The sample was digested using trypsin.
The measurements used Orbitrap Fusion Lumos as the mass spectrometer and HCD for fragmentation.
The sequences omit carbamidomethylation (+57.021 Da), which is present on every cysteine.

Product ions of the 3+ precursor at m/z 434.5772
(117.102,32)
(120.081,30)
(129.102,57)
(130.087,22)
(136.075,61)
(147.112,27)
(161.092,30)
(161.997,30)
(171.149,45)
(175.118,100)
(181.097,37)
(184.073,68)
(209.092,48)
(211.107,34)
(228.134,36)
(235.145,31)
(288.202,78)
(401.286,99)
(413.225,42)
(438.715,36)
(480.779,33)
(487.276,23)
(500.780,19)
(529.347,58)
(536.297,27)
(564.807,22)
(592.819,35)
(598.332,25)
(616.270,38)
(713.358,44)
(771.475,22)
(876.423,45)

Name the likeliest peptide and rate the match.
1. VQTSDK[+114.0429]QLLR - 0.99

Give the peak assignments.
y1	175.118
b2-NH3	211.107
b2	228.134
y2	288.202
y3	401.286
y7^2	487.276
y4	529.347
y9-H2O^2	592.819
y5	771.475

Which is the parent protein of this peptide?
Isoform 2 of PDZ and LIM domain protein 7 (Pdlim7, Q3TJD7-2), residues 94 to 103.

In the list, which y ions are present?
y1, y2, y3, y4, y5 and y7.

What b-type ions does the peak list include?
b2.

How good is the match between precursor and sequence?
Calc. m/z 434.5772, error -0.1 ppm.